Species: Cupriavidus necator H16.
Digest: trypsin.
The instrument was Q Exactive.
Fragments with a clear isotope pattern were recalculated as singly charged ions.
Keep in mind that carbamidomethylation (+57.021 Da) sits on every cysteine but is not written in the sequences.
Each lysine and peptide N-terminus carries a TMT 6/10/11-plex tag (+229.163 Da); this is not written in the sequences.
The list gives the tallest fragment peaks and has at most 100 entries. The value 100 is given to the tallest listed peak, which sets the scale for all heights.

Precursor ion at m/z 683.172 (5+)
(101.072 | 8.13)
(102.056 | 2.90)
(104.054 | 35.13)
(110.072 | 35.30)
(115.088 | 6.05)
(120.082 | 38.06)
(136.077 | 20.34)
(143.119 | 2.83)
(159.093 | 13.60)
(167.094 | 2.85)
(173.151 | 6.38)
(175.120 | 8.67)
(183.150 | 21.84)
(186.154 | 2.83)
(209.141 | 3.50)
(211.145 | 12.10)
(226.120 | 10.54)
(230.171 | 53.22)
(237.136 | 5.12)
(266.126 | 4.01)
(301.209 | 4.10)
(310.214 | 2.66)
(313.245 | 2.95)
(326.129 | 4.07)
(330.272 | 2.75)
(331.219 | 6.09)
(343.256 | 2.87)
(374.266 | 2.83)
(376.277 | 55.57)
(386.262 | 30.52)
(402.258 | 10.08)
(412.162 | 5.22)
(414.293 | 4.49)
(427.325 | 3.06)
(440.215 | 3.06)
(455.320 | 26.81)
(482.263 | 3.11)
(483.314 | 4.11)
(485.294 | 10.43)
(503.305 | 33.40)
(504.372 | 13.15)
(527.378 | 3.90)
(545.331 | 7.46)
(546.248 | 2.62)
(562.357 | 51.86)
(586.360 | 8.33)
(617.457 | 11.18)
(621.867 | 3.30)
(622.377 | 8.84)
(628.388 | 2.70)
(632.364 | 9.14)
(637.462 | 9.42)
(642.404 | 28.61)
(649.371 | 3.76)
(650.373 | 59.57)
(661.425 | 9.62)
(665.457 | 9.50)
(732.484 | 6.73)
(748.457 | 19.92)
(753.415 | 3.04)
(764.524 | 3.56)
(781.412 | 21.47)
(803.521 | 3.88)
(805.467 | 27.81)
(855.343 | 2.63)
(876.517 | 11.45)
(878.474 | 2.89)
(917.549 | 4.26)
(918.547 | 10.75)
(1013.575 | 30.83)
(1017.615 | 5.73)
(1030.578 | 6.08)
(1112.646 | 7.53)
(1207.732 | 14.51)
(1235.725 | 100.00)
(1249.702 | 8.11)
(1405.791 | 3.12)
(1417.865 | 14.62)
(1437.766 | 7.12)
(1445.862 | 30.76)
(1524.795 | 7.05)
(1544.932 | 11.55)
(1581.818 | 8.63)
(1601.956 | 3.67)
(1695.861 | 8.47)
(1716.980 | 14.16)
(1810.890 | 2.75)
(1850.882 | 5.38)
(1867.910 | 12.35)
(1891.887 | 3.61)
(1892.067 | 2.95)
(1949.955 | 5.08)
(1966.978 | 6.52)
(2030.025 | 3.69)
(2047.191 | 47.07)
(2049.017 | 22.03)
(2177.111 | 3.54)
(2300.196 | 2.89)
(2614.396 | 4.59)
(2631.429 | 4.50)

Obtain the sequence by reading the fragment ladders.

Precursor (5+) at m/z 683.172: neutral mass 3410.824 Da.

y series, read from the C-terminus, beginning at water plus a proton (19.018):
y1 376.277: +357.259 = K(+229.16)
y2 562.357: +186.080 = W
y3 661.425: +99.068 = V
y4 748.457: +87.032 = S
y5 876.517: +128.060 = Q
y6 1013.575: +137.058 = H
y7 1112.646: +99.071 = V
y8 1249.702: +137.056 = H
y10 1437.766: +188.064 = a mass that would fit G + M, or S + T
y11 1524.795: +87.029 = S
y12 1581.818: +57.023 = G
y13 1695.861: +114.043 = N
y14 1810.890: +115.029 = D
y15 1867.910: +57.020 = G
y16 1966.978: +99.068 = V
y18 2177.111: +210.133 = a mass that would fit L/I + P
y20 2631.429: +454.318 = a mass that would fit K(+229.16) + P
From the last y ion up to MH+: 780.40 = a gap, not read here

b ladder as read from the N-terminus, with a proton (1.007) as the base:
b1 331.219: +330.212 = T with the terminal +229.16
b2 402.258: +71.039 = A
b3 503.305: +101.047 = T
b4 650.373: +147.068 = F
b5 781.412: +131.039 = M
b6 878.474: +97.062 = P
b7 1235.725: +357.251 = K(+229.16)
b9 1445.862: +210.137 = a mass that would fit L/I + P
b10 1544.932: +99.070 = V
b11 1601.956: +57.024 = G
b12 1716.980: +115.024 = D
b(n) 2300.196: +583.216 = a gap, not read here

Partial sequence: TATFMPK(210.137 Da)VGDNGS(188.064 Da)HVHQSVWK.

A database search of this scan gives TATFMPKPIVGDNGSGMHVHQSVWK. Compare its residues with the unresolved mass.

210.137 Da is PI, whose residues add up to 210.137.
188.064 Da is GM, whose residues add up to 188.062.
The whole peptide comes to 3410.820 Da, against 3410.824 measured.

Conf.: high, 99%
Fragment assignments: 376.277 is y(1); 562.357 is y(2); 661.425 is y(3); 748.457 is y(4); 876.517 is y(5); 1013.575 is y(6); 1112.646 is y(7); 1249.702 is y(8); 1437.766 is y(10); 1524.795 is y(11); 1581.818 is y(12); 1695.861 is y(13); 1810.890 is y(14); 1867.910 is y(15); 1966.978 is y(16); 2177.111 is y(18); 2631.429 is y(20); 331.219 is b(1); 402.258 is b(2); 503.305 is b(3); 650.373 is b(4); 781.412 is b(5); 878.474 is b(6); 1235.725 is b(7); 1445.862 is b(9); 1544.932 is b(10); 1601.956 is b(11); 1716.980 is b(12); 2300.196 is b(18); 545.331 is y(2)-17; 1850.882 is y(15)-17; 1949.955 is y(16)-17; 2614.396 is y(20)-17; 485.294 is b(3)-18; 632.364 is b(4)-18; 622.377 is a(4); 753.415 is a(5); 1207.732 is a(7); 1417.865 is a(9); 183.150 is PI-28 internal; 209.141 is HV-28 internal; 211.145 is PI internal; 237.136 is HV internal; 266.126 is HQ internal; 310.214 is PIV internal; 326.129 is GMH internal; 427.325 is PK-28 internal; 455.320 is PK internal; 482.263 is PIVGD internal; 586.360 is MPK internal; 665.457 is PKPI internal; 764.524 is PKPIV internal; 101.072 is imm(Q); 104.054 is imm(M); 110.072 is imm(H); 120.082 is imm(F); 159.093 is imm(W); 230.171 is whole tag